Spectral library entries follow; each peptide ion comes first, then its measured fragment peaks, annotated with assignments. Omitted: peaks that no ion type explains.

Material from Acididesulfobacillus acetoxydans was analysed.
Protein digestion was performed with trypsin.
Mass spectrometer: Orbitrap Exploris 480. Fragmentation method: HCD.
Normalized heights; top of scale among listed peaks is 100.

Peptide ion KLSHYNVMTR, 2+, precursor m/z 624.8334
ion at 110.072, 10 "H immonium"
ion at 136.077, 8 "Y immonium"
ion at 175.120, 46 "y1"
ion at 225.100, 25 "internal SH"
ion at 242.188, 8 "b2"
ion at 276.171, 9 "y2"
ion at 407.209, 12 "y3"
ion at 460.727, 31 "y7 2+"
ion at 466.278, 22 "b4"
ion at 495.237, 9 "y8-H2O 2+"
ion at 495.731, 11 "y8-NH3 2+"
ion at 504.243, 84 "y8 2+"
ion at 560.785, 28 "y9 2+"
ion at 615.825, 35 "precursor-H2O 2+"
ion at 616.326, 50 "precursor-NH3 2+"
ion at 620.321, 38 "y5"
ion at 783.386, 90 "y6"
ion at 920.448, 45 "y7"
ion at 989.470, 11 "y8-H2O"
ion at 1007.479, 100 "y8"
ion at 1120.560, 29 "y9"
Confidence in the match: 0.99